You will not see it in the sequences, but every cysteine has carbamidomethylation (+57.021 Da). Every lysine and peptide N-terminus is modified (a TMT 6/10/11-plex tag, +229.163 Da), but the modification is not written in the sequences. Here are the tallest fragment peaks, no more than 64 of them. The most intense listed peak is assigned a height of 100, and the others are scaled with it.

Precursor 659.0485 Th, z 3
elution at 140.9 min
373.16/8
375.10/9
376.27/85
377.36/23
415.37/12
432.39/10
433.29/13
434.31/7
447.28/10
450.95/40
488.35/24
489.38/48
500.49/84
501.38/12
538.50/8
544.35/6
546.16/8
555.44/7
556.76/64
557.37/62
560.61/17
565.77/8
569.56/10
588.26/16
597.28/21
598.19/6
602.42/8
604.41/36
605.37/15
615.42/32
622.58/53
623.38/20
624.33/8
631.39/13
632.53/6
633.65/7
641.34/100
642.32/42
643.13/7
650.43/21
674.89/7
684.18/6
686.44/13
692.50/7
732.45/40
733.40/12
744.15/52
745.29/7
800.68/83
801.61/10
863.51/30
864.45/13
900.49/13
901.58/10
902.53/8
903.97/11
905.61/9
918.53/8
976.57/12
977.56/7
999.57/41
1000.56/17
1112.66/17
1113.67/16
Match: SAAEQLAVIMQDIK
Certainty: near certain
Molecular formula: C81[13C]8H153N19[15N]2O26S; Share of listed intensity explained: 59%; Bonds covered: 8 of 13; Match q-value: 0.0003; Protein match: Rotatin (RTTN, Q86VV8); Residues: 850-863; Taxon: Homo sapiens
Interpreted peaks:
y1: 376.27
y1 isotope: 377.36
y5^2+: 432.39
b7^2+: 450.95
y2: 489.38
b8^2+: 500.49
y7^2+: 538.50
b9^2+: 556.76
b4: 588.26
y3: 604.41
y3 isotope: 605.37
b10^2+: 622.58
b11^2+: 686.44
y4: 732.45
y4 isotope: 733.40
b12^2+: 744.15
b13^2+: 800.68
y5: 863.51
y5 isotope: 864.45
b7: 900.49
b7 isotope: 901.58
y6: 976.57
y6 isotope: 977.56
b8: 999.57
b8 isotope: 1000.56
b9: 1112.66

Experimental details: The sample derives from Homo sapiens. Sample conditions: fraction: 18. Digestion of the proteins employed trypsin. Acquisition: CID on Orbitrap Fusion Lumos. Fragments were measured at unit resolution, so match them within 0.5 m/z.